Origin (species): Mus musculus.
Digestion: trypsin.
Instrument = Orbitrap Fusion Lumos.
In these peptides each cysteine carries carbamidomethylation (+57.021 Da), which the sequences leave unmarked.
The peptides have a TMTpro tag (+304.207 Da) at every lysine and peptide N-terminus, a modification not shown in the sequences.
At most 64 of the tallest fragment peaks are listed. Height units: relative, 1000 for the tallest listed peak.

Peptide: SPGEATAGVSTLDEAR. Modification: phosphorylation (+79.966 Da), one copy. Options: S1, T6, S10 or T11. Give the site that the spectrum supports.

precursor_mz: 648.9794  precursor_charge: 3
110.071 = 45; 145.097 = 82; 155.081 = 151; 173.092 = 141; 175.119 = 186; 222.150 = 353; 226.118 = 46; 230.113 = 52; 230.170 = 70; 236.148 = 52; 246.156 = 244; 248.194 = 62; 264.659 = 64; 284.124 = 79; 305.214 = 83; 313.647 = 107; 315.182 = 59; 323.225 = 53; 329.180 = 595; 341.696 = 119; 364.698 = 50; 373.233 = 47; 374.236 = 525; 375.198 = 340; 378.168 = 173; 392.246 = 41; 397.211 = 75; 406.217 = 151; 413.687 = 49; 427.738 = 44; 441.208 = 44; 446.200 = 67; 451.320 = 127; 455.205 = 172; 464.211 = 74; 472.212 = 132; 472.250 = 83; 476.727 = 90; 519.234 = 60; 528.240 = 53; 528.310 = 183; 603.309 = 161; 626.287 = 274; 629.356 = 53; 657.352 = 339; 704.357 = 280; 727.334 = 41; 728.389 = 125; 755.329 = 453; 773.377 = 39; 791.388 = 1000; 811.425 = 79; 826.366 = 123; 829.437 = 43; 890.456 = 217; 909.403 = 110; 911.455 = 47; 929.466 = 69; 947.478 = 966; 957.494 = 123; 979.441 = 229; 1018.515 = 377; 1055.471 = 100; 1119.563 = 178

Assigned site S1: S(+79.97)PGEATAGVSTLDEAR. Modification at S1 explains b(3) at 626.287, b(4) at 755.329 and y(11) at 1119.563; modification at T6 does not. When tested against b(4) at 755.329, y(7) at 791.388 and y(9) at 947.478, the placement at S1 holds and the placement at S10 does not. Fits S1, not T11: b(4) at 755.329, y(7) at 791.388 and y(9) at 947.478.

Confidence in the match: almost certain, 99%
Annotation: 175.12 y(1), 246.16 y(2), 375.20 y(3), 603.31 y(5), 704.36 y(6), 791.39 y(7), 890.46 y(8), 947.48 y(9), 1018.52 y(10), 1119.56 y(11), 472.21 b(1), 626.29 b(3), 755.33 b(4), 826.37 b(5), 1055.47 b(8), 773.38 y(7)-H2O, 929.47 y(9)-H2O, 528.31 b(3)-H3PO4, 657.35 b(4)-H3PO4, 728.39 b(5)-H3PO4, 829.44 b(6)-H3PO4, 909.40 b(6)-H2O, 957.49 b(8)-H3PO4, 727.33 a(4), 145.10 AT-CO internal, 155.08 PG internal, 173.09 AT internal, 230.11 TAG internal, 284.12 PGE internal, 329.18 TAGV internal, 305.21 cleaved tag